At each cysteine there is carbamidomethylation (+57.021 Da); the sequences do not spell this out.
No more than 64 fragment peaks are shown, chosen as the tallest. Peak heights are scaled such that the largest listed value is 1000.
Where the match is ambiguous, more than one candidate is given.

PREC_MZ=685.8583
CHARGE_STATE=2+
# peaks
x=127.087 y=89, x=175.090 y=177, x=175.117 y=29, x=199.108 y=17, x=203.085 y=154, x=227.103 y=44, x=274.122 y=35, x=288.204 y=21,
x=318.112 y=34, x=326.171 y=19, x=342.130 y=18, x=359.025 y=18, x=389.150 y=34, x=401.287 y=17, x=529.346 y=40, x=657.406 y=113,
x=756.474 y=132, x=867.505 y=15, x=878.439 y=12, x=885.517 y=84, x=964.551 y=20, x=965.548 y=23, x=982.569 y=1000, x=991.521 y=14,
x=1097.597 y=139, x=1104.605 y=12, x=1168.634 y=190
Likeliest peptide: AMADPEVQQILR
Probability: 0.99
Competing matches: n/a
Elemental formula: C58H99N17O19S | Monoisotopic mass: 1369.7024 Da | Explained intensity: 94% | Bonds covered: 10 of 11 | Measured neutral mass: 1369.702 Da
Fragment annotation: 175.12 is y1, 288.20 is y2, 401.29 is y3, 529.35 is y4, 657.41 is y5, 756.47 is y6, 885.52 is y7, 982.57 is y8, 1097.60 is y9, 1168.63 is y10, 203.09 is b2, 274.12 is b3, 389.15 is b4, 867.51 is y7-H2O, 964.55 is y8-H2O, 965.55 is y8-NH3, 175.09 is a2, 199.11 is int PE-CO, 227.10 is int PE, 318.11 is int MAD, 326.17 is int PEV, 342.13 is int DPE

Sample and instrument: The study covers Spodoptera frugiperda and Trichoplusia ni. The peptides result from digestion with trypsin. Fragment peaks have been charge-reduced to 1+ wherever their charge could be determined.